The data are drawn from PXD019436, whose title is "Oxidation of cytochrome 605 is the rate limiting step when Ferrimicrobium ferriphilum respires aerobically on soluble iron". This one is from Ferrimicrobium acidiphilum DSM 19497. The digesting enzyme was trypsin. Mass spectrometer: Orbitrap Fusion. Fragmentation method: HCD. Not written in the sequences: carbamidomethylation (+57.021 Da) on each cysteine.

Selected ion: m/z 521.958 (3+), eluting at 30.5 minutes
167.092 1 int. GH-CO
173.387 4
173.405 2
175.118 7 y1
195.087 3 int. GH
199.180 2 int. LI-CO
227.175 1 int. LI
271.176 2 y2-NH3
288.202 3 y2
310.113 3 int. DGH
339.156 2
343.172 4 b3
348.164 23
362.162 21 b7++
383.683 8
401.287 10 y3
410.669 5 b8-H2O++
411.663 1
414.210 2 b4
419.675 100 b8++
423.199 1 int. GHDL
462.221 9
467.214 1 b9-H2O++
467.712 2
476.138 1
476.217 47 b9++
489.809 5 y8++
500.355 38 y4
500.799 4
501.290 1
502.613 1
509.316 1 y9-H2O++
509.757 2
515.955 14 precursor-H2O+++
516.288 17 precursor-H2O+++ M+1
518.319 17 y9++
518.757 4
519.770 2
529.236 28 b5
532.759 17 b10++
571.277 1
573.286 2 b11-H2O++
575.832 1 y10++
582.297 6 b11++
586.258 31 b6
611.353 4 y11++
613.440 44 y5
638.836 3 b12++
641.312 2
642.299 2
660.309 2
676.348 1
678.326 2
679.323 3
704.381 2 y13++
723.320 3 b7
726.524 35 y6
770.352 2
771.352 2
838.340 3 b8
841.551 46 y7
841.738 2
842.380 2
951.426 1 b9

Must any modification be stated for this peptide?
No modifications to list.

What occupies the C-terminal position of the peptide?
Arginine [R].

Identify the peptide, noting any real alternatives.
RADADGHDLIVLLR
Assignment confidence: high